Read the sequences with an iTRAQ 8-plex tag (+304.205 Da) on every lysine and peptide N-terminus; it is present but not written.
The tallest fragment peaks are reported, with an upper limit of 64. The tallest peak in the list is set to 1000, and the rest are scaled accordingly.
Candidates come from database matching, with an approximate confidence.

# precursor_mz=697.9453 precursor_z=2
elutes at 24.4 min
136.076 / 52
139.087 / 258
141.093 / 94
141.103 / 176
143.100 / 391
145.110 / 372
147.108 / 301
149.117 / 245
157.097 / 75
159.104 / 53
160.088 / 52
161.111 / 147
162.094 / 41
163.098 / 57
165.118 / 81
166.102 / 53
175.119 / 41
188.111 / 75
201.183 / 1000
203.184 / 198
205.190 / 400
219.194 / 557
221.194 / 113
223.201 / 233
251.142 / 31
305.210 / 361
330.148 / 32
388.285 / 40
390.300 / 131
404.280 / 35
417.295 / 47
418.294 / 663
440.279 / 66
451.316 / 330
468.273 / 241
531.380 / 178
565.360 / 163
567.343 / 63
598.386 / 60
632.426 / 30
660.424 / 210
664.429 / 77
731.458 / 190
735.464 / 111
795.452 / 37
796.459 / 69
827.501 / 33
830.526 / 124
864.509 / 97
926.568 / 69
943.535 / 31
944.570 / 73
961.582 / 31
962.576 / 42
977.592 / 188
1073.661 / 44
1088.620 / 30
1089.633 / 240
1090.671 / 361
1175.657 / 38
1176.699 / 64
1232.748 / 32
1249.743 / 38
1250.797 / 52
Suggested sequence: ILEAVNK - 0.99
PTMs: only the fixed ones | Calculated mass: 1393.8754 Da | Precursor error: +0.4 ppm | Matched intensity: 31% | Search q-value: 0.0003 | Organism: Acanthochromis polyacanthus | Order not shown by the fragments: none
Fragment annotation: 305.210 is whole tag, 390.300 is a1, 418.294 is b1, 451.316 is y1, 531.380 is b2, 565.360 is y2, 632.426 is a3, 660.424 is b3, 664.429 is y3, 731.458 is b4, 735.464 is y4, 830.526 is b5, 864.509 is y5, 926.568 is b6-H2O, 944.570 is b6, 977.592 is y6

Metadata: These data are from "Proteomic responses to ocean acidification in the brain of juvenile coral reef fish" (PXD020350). Source organism: Acanthochromis polyacanthus. Sample details: material: whole brain; time: juvenile, 5 weeks old; extract: protein, tryptic peptides, SCX fractionated; mixed channels: control and elevated CO2 (short-term, long-term, inter-generational) for sensitive and tolerant parental phenotypes. Peptides were produced with trypsin as the protease. What were the spectra measured on? Q Exactive HF.